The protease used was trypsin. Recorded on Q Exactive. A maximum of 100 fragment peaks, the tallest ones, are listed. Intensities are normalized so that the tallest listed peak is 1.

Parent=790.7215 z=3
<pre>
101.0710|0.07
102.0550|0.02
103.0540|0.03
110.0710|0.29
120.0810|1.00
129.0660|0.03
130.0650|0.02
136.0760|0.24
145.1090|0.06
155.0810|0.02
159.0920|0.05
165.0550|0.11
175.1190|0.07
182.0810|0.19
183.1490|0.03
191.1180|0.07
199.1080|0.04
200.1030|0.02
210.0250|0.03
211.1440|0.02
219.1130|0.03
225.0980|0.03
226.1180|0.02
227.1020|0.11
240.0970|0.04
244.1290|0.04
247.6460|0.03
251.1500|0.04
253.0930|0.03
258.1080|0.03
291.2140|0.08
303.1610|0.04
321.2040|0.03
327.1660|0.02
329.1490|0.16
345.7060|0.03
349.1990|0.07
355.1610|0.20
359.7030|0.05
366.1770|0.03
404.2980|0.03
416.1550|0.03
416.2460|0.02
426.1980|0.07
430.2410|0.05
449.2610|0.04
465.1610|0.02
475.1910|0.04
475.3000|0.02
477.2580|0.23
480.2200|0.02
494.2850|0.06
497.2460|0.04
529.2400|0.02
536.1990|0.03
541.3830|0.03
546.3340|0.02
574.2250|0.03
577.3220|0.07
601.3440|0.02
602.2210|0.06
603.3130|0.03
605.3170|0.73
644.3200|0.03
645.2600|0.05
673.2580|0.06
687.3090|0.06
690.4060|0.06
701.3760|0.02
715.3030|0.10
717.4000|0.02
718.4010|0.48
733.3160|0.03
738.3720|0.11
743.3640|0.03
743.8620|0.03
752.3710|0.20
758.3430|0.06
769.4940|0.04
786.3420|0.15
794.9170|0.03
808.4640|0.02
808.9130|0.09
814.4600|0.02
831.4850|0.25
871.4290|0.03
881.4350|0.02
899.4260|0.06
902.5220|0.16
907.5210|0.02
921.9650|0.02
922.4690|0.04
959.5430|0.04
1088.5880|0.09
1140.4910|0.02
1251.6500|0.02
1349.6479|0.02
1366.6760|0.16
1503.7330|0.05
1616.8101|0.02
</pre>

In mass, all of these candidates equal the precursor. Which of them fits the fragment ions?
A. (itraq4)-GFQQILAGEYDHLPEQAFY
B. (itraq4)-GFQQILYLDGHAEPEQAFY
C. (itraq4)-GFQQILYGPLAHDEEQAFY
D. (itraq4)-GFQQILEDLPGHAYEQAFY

A: (itraq4)-GFQQILAGEYDHLPEQAFY.

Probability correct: 99%
Labelled peaks: y_1 182.0810, y_2 329.1490, b_2 349.1990, b_3 477.2580, b_4 605.3170, b_5 718.4010, b_6 831.4850, b_7 902.5220, b_8 959.5430, b_9 1088.5880, b_10 1251.6500, b_11 1366.6760, b_12 1503.7330, b_12 2+ 752.3710, b_13 1616.8101, b_13 2+ 808.9130, b_15 2+ 921.9650, b_5-NH3 701.3760, b_6-NH3 814.4600, b_11-NH3 1349.6479, b_12-H2O 2+ 743.3640, b_12-NH3 2+ 743.8620, a_2 321.2040, a_3 449.2610, a_4 577.3220, a_5 690.4060, internal-AG 129.0660, internal-LP-CO 183.1490, internal-AF-CO 191.1180, internal-PE-CO 199.1080, internal-QA 200.1030, internal-LP 211.1440, internal-AF 219.1130, internal-DH-CO 225.0980, internal-PE 227.1020, internal-EQ-H2O 240.0970, internal-HL 251.1500, internal-DH 253.0930, internal-EQ 258.1080, internal-PEQ 355.1610, internal-DHL 366.1770, internal-YDH 416.1550, internal-PEQA 426.1980, internal-GEYD 465.1610, internal-YDHL 529.2400, imm(Q) 101.0710, imm(E) 102.0550, imm(H) 110.0710, imm(F) 120.0810, imm(Y) 136.0760, tag ion 145.1090, b_15 2+ isotope 922.4690